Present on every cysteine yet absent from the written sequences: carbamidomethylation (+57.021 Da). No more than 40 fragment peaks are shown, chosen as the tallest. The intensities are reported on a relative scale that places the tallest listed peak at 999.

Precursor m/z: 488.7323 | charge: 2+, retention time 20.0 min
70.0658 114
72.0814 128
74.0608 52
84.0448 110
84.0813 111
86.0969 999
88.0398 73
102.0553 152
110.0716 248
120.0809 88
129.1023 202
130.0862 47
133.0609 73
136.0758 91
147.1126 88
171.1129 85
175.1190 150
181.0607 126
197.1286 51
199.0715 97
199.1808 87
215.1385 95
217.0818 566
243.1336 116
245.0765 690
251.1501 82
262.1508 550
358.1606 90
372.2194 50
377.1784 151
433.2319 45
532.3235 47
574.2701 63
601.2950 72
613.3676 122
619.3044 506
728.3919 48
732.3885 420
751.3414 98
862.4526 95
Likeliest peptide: DELEIDSR (99%)
Monoisotopic mass: 975.4509 Da | Bond coverage: 5 of 7 | Protein match: K Homology domain-containing protein (NEZAVI_LOCUS5212, A0A9P0H3T1) | Protein positions: 1097-1104 | Organism: Nezara viridula | Precursor neutral mass: 975.450 Da | Order taken from the database: D1-E2, E4-I5
Interpreted peaks: 84.0448: imm E-H2O; 86.0969: imm L/I; 88.0398: a1; 102.0553: imm E; 175.1190: y1; 215.1385: internal EL-CO; 217.0818: a2; 243.1336: internal EL; 245.0765: b2; 262.1508: y2; 358.1606: b3; 377.1784: y3; 601.2950: y5-H2O; 619.3044: y5; 732.3885: y6

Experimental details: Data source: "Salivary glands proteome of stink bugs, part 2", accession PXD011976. Sample: Nezara viridula. Recorded for this sample: material: salivary glands; sex and stage: mature female; extract: soluble protein extract, trypsin digest. Cleavage enzyme: trypsin. Measured on Q Exactive Plus.